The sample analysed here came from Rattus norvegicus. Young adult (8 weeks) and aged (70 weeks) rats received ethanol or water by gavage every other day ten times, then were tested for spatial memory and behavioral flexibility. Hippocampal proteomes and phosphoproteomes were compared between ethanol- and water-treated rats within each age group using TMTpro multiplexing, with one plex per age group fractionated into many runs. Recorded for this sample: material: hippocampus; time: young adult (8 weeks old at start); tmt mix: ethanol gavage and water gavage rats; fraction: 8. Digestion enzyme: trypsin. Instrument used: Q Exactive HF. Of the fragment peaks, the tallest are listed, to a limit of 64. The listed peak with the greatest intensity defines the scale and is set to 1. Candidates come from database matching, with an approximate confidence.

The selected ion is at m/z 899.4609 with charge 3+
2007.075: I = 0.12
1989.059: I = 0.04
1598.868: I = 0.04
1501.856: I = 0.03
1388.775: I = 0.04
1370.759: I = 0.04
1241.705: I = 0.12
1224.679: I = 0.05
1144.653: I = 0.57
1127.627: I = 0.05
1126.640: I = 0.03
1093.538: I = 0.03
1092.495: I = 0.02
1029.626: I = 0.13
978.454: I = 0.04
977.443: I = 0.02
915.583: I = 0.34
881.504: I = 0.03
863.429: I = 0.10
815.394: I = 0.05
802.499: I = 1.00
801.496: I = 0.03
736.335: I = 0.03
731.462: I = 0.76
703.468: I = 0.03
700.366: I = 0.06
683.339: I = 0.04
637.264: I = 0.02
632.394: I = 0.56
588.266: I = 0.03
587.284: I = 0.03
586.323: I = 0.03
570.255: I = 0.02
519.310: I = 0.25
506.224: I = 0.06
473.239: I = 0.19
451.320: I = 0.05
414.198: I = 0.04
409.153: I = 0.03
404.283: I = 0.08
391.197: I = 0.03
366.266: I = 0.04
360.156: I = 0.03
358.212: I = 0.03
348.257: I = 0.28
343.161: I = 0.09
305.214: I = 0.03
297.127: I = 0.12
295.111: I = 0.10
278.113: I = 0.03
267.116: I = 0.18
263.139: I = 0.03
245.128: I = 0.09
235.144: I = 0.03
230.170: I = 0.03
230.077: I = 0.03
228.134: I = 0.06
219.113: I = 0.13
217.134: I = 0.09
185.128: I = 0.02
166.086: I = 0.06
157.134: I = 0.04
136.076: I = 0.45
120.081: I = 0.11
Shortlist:
- [+304.2071]-VDIVAINDPFIDLNYMVYMF (0.99)
Chemical formula: C121[13C]7H191N23[15N]2O34S2 | Mass error: +0.2 ppm | Share of listed intensity explained: 86% | Measured neutral mass: 2695.361 Da
Fragment matches: F immonium = 120.081; Y immonium = 136.076; int(AI-CO) = 157.134; y1 = 166.086; int(AI) = 185.128; int(PF-CO) = 217.134; int(IN) = 228.134; int(ND) = 230.077; int(VY-CO) = 235.144; int(PF) = 245.128; int(VY) = 263.139; int(YM-CO) = 267.116; int(NY) = 278.113; int(YM) = 295.111; y2 = 297.127; tag ion = 305.214; int(IND) = 343.161; int(PFI) = 358.212; int(DPF) = 360.156; int(LNY) = 391.197; b1 = 404.283; int(NYM) = 409.153; int(AIND) = 414.198; int(DPFI) = 473.239; int(DLNY) = 506.224; b2 = 519.310; int(PFIDL) = 586.323; b3 = 632.394; int(PFIDLN) = 700.366; a4 = 703.468; b4 = 731.462; b5 = 802.499; b6 = 915.583; b7 = 1029.626; b8-H2O = 1126.640; b8-NH3 = 1127.627; b8 = 1144.653; b9-NH3 = 1224.679; b9 = 1241.705; b10-H2O = 1370.759; b10 = 1388.775; b11 = 1501.856; b12-H2O = 1598.868; b15-H2O = 1989.059; b15 = 2007.075